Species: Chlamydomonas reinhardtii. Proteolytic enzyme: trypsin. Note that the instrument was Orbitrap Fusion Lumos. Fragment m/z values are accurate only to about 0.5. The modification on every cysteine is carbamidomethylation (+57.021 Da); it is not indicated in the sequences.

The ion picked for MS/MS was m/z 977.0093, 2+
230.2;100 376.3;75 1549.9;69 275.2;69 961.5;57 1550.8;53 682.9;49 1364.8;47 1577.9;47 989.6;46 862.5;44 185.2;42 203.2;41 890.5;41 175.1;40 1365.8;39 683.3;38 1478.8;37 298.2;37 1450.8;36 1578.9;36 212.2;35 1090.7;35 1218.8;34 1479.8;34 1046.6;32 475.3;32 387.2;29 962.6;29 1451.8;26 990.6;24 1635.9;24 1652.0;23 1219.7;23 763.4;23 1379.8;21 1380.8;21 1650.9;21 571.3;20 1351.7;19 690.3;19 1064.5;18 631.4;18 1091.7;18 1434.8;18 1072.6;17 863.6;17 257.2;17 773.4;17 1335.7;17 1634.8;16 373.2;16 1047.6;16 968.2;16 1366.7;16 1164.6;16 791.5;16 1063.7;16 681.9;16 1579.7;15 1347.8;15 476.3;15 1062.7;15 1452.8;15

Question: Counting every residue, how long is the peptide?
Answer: It contains 17 residues.

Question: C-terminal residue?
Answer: Lysine (K)

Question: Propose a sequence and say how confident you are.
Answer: TTLGTDPERFCTVVTKK (near certain)

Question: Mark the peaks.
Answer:
* 175.1 = a2
* 185.2 = b2-H2O
* 203.2 = b2
* 257.2 = y2-H2O
* 275.2 = y2
* 298.2 = b3-H2O
* 373.2 = b4
* 376.3 = y3
* 475.3 = y4
* 571.3 = b6-H2O
* 682.9 = y11++
* 690.3 = b12++
* 968.2 = precursor-H2O++
* 1347.8 = y11-NH3
* 1351.7 = a12
* 1364.8 = y11
* 1365.8 = y11 iso1
* 1379.8 = b12
* 1380.8 = b12 iso1
* 1478.8 = b13
* 1479.8 = y12
* 1577.9 = b14
* 1578.9 = b14 iso1

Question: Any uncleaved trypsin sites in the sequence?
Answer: Uncut after R9 and K16; total 2.

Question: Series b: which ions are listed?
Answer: b2, b4, b12, b13 and b14.

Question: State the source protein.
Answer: FAS1 domain-containing protein (CHLRE_09g393450v5, A0A2K3DDB9), residues 83 to 99 (not unique: other genes encoding it, 1).